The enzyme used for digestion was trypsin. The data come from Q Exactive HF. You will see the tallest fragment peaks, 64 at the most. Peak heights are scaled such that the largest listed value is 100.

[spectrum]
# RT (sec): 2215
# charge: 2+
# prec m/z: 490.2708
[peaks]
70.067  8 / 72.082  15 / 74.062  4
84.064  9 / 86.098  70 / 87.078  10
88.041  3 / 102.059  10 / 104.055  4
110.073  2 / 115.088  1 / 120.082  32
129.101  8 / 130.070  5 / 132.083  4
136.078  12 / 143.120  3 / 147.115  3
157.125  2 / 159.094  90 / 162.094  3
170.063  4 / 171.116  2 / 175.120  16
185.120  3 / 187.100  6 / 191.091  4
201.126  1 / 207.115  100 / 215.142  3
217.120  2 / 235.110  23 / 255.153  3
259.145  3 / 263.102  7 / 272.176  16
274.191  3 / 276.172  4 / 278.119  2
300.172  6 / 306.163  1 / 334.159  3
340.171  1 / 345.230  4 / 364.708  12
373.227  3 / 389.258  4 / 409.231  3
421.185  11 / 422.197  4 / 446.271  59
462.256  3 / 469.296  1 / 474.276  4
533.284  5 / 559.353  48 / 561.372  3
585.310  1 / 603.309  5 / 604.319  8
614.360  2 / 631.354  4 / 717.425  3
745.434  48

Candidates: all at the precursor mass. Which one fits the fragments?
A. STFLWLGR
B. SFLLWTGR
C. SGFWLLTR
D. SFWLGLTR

D; SFWLGLTR. Number of matched b and y ions: 2 for A, 4 for B, 3 for C and 9 for D.

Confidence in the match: very high
Annotated peaks: 74.062 Imm-T, 86.098 Imm-L/I, 120.082 Imm-F, 159.094 Imm-W, 175.120 y1, 207.115 a2, 215.142 int. LT, 235.110 b2, 259.145 y2-NH3, 272.176 int. WL-CO, 276.172 y2, 300.172 int. WL, 306.163 int. FW-CO, 334.159 int. FW, 364.708 y6-NH3^2, 373.227 y6^2, 389.258 y3, 421.185 b3, 446.271 y4, 559.353 y5, 745.434 y6